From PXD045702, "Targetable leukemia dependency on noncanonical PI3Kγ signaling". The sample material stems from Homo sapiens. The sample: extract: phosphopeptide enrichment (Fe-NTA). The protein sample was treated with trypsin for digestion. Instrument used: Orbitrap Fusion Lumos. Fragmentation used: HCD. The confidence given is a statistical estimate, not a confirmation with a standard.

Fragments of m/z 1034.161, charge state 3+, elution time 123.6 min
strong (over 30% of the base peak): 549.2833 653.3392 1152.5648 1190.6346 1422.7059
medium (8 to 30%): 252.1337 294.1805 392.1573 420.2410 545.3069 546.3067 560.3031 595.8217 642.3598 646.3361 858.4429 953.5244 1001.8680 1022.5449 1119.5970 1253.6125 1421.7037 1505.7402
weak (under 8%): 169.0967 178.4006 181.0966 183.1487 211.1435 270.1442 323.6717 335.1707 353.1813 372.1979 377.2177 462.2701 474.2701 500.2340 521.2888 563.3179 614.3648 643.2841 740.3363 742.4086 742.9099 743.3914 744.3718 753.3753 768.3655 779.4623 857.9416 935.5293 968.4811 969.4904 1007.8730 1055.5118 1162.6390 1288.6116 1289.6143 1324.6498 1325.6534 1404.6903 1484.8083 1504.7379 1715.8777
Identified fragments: 653.3392 (y5+), 768.3655 (y6+ +D), 968.4811 (y8+ +SL), 1055.5118 (y9+ +S), 1152.5648 (y10+ +P), 1253.6125 (y11+ +T), 1324.6498 (y12+ +A), 1421.7037 (y13+ +P), 420.2410 (b1+ +(tmtpro)-D), 549.2833 (b2+ +E), 646.3361 (b3+ +P), 743.3914 (b4+ +P), 953.5244 (b6+ +PL), 1288.6116 (b9+ +S(ph)PA), 1504.7379 (y14-H3PO4+), 857.9416 (y16-H3PO4++), 1022.5449 (b7-H3PO4+), 1119.5970 (b8-H3PO4+), 1190.6346 (b9-H3PO4+), 521.2888 (a2+), 169.0967 (int(PA)), 183.1487 (int(PL-CO)), 211.1435 (int(PL)), 252.1337 (int(PAT-H2O)), 270.1442 (int(PAT)), 392.1573 (int(PLT(ph))), 500.2340 (int(PSSLD)), 643.2841 (int(PPLS(ph)PA)), 858.4429 (y16-H3PO4++ 13C), 969.4904 (y8+ 13C), 1289.6143 (b9+ 13C), 1325.6534 (y12+ 13C), 1422.7059 (y13+ 13C), 1505.7402 (y14-H3PO4+ 13C)
Leading candidate: (tmtpro)-DEPPPLS(ph)PAPLT(ph)PATPSSLDPFFSR (0.99)
Chemical formula: C129[13C]7H209N29[15N]2O47P2 | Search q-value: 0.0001 | Protein: E3 ubiquitin-protein ligase HUWE1 (HUWE1, Q7Z6Z7) | Protein positions: 3913-3937 | Order taken from the database: P5-L6, S7-A9, P10-T12, S18-L19, P21-R25